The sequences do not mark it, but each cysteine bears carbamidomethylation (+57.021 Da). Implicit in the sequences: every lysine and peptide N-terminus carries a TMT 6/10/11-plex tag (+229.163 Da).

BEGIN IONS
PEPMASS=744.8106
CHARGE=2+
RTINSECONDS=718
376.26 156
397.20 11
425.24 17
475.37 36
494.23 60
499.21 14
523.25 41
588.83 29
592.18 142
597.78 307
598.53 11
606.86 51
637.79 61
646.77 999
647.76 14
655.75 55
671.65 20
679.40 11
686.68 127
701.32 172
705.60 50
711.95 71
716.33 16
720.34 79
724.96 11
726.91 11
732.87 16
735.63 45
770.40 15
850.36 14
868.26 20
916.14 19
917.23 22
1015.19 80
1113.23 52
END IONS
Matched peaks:
701.32: y_4
376.26: y_1
1015.19: b_7-H3PO4
1113.23: b_7
735.63: prec-H2O^2+
523.25: b_3-H3PO4
475.37: y_2
916.14: b_6-H3PO4
770.40: y_5-H3PO4
Candidate: S(ph)GS(ph)S(ph)PEVK, 99%
Mods: phosphorylation on S1, phosphorylation on S3 and phosphorylation on S4; Chemical formula: C48[13C]8H98N11[15N]2O27P3; Calculated monoisotopic mass: 1487.6117 Da; Matched intensity: 22%; Protein: Serine/arginine repetitive matrix protein 2 (SRRM2, Q9UQ35); Location: 1598-1605; Taxon: Homo sapiens

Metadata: The sample derives from Homo sapiens. The sample: strain: HEK293T; material: cells; extract: phosphopeptide enrichment (Fe-NTA); fraction: 2. The proteins were cleaved with trypsin. MS/MS on Orbitrap Fusion Lumos, fragmentation by CID. Expect fragment mass errors of up to 0.5 m/z.